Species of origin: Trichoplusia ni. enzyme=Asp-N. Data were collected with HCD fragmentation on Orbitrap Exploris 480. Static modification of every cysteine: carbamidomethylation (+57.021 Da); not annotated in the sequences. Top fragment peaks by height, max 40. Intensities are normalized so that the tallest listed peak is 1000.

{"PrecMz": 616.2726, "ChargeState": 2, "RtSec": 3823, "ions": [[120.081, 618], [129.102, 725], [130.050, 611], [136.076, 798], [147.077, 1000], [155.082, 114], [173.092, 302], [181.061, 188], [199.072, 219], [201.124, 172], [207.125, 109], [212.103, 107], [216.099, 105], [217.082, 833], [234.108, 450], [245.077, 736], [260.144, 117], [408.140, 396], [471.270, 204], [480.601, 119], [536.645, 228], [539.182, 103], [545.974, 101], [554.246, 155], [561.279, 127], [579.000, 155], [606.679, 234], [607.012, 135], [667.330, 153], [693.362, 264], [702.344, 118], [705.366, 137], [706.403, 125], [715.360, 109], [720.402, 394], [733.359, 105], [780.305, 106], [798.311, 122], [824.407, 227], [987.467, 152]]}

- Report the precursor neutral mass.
  Result 1230.531 Da; calc: (m/z − 1.00728) × 2.

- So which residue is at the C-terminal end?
  It is glutamine (Q).

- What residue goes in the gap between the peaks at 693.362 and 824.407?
  The two peaks differ by 131.045; this matches methionine (M), residue mass 131.040.

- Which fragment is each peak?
  y1 = 147.077 | a2 = 217.082 | Imm-Y = 136.076 | b2 = 245.077 | y1-NH3 = 130.050 | y2 = 234.108 | b3 = 408.140 | y6 = 693.362 | y7 = 824.407 | int LS = 201.124 | int YMKM = 554.246 | y8 = 987.467 | b6 = 798.311 | int MK = 260.144 | b6-H2O = 780.305 | y2-H2O = 216.099 | b4 = 539.182

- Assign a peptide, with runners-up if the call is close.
  #1 DEYMKMLSSQ, probability 99%

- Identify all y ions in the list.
  y1, y2, y6, y7 and y8.

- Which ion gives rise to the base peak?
  m/z 147.077 = y1; the last residue (Q), charge 1+.

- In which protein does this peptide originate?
  Zinc finger protein 809-like (LOC113505208, A0A7E5WTM2), residues 536 to 545.